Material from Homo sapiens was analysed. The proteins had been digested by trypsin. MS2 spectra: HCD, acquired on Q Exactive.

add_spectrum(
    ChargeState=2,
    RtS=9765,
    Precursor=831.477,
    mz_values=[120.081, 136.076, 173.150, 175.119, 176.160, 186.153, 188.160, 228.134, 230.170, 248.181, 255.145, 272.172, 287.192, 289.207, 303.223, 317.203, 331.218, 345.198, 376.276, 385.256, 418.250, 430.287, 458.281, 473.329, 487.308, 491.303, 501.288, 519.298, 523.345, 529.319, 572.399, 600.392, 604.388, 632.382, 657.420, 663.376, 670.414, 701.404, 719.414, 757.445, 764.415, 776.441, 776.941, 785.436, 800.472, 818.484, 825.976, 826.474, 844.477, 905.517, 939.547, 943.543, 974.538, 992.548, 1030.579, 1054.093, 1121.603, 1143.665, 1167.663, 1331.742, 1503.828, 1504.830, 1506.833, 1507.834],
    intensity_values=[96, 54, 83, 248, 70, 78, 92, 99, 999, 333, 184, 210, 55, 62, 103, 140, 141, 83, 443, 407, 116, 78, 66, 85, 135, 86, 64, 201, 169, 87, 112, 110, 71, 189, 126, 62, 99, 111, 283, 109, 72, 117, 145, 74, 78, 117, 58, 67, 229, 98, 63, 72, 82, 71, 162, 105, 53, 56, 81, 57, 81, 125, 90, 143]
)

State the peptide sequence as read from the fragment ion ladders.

A precursor at m/z 831.477 with charge 2+ means a neutral mass of 1660.939 Da.

The y series is read from the C-terminus and starts from water plus a proton (19.018):
y1 376.276: +357.258 = K(+229.16)
y2 523.345: +147.069 = F
y3 670.414: +147.069 = F
y4 757.445: +87.031 = S
y5 844.477: +87.032 = S
y6 943.543: +99.066 = V
y7 1030.579: +87.036 = S
y8 1143.665: +113.086 = L/I
y10 1331.742: +188.077 = a mass that would fit G + M, or S + T
What remains between the final y ion and the whole peptide (MH+)? 330.20 = T with the terminal +229.16

The b ladder begins at 1.007 (a proton) and is read from the N-terminus:
b1 331.218: +330.211 = T with the terminal +229.16
b2 418.250: +87.032 = S
b3 519.298: +101.048 = T
b4 632.382: +113.084 = L/I
b5 719.414: +87.032 = S
b6 818.484: +99.070 = V
b7 905.517: +87.033 = S
b8 992.548: +87.031 = S
Subtracting water and the last b ion from MH+: 651.39 = an open gap

The matching peptide is [TMT6plex]-TSTLSVSSFFK[TMT6plex]; 1660.944 Da is its calculated mass. Note that the steps do not separate L from I.

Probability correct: 0.99
Explained peaks: 120.081 is imm. F, 230.170 is whole tag, 303.223 is a1, 331.218 is b1, 376.276 is y1, 418.250 is b2, 491.303 is a3, 501.288 is b3-H2O, 519.298 is b3, 523.345 is y2, 604.388 is a4, 632.382 is b4, 670.414 is y3, 701.404 is b5-H2O, 719.414 is b5, 757.445 is y4, 800.472 is b6-H2O, 818.484 is b6, 826.474 is y5-H2O, 844.477 is y5, 905.517 is b7, 943.543 is y6, 974.538 is b8-H2O, 992.548 is b8, 1030.579 is y7, 1121.603 is b9-H2O, 1143.665 is y8, 1331.742 is y10